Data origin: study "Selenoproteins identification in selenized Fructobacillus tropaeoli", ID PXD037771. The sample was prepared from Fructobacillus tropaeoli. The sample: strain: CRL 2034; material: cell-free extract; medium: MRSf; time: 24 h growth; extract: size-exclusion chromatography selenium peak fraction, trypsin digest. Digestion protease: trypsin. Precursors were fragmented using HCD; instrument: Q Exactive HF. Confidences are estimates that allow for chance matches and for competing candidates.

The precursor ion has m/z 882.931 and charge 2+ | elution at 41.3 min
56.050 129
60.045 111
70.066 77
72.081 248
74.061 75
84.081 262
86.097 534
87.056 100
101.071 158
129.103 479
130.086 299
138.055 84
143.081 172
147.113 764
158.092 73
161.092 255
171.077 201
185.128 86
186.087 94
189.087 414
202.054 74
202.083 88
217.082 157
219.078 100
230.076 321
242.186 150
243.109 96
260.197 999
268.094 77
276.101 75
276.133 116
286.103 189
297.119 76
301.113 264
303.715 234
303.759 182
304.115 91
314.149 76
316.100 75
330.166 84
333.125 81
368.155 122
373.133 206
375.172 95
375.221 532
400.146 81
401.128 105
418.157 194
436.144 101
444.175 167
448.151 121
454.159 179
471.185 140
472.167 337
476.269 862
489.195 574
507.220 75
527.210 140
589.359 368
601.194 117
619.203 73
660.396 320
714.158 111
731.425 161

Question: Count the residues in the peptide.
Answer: 17 residues.

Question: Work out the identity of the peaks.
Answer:
  147.113 y(1)
  260.197 y(2)
  375.221 y(3)
  476.269 y(4)
  589.359 y(5)
  660.396 y(6)
  731.425 y(7)
  189.087 b(2)
  304.115 b(3)
  418.157 b(4)
  489.195 b(5)
  129.103 y(1)-H2O
  130.086 y(1)-NH3
  242.186 y(2)-H2O
  171.077 b(2)-H2O
  286.103 b(3)-H2O
  400.146 b(4)-H2O
  401.128 b(4)-NH3
  471.185 b(5)-H2O
  472.167 b(5)-NH3
  619.203 b(6)-NH3
  60.045 a(1)
  161.092 a(2)
  143.081 AA internal
  158.092 NA-CO internal
  185.128 AL internal
  186.087 NA internal
  202.083 DN-CO internal
  217.082 TD internal
  219.078 AM[+15.9949] internal
  230.076 DN internal
  243.109 QN internal
  276.101 AM[+15.9949]G internal
  301.113 DNA internal
  330.166 LTD internal
  333.125 NAM[+15.9949] internal
  375.172 AM[+15.9949]GV internal
  448.151 DNAM[+15.9949] internal
  72.081 imm V
  74.061 imm T
  84.081 imm K-NH3
  86.097 imm L/I
  87.056 imm N
  101.071 imm Q

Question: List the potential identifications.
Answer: STDNAM[+15.9949]GVQNAALTDLK
ID confidence: very likely, 90%
Other candidates: none